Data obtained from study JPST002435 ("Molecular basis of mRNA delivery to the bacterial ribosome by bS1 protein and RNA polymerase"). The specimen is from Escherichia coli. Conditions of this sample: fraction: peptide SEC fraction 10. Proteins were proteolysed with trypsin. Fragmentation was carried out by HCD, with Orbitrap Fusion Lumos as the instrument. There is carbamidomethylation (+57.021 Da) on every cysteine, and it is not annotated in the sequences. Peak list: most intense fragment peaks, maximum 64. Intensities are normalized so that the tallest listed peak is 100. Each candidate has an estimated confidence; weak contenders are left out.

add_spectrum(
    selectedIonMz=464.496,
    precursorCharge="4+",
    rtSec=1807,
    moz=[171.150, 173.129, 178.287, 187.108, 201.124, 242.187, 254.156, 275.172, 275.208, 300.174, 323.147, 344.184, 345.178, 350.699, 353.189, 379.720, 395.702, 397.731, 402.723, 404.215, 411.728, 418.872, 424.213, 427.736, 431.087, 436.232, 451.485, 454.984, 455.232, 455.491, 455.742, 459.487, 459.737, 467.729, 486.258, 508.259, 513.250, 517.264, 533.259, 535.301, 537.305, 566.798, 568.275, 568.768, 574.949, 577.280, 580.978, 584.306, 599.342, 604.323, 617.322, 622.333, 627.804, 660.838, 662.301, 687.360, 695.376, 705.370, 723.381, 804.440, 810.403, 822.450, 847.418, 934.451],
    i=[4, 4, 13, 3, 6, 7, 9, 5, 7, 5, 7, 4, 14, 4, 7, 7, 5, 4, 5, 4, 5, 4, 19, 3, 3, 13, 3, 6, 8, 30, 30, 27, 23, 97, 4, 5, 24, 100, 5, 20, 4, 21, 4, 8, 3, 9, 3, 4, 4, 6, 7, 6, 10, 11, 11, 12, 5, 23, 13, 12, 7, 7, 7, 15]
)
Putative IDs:
1) NAHLVSTVVSGKEEEGAK 99%
Elemental formula: C78H131N23O29 | Monoisotopic mass: 1853.9483 Da | Share of listed intensity explained: 61% | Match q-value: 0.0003 | Precursor neutral mass: 1853.955 Da | Order not fixed by the main ion series: A2-H3, G16-K18
Fragment annotation:
517.26,y(10)^2
467.73,y(9)^2
705.37,b(7)-18
566.80,y(11)^2
535.30,b(5)
424.21,y(8)^2
934.45,y(9)
345.18,y(10)^3
436.23,b(4)
723.38,b(7)
804.44,b(8)-18
662.30,y(6)
660.84,y(13)^2
617.32,y(12)^2
810.40,b(16)-18^2
847.42,y(8)
353.19,b(7)-18^2
822.45,b(8)
323.15,b(3)
201.12,y(2)-17
604.32,b(6)-18
622.33,b(6)
533.26,y(5)
508.26,y(10)-18^2
402.72,b(8)-18^2
395.70,y(7)^2
275.17,y(3)
411.73,b(8)^2
404.22,y(4)
580.98,y(17)^3
187.11,int. VS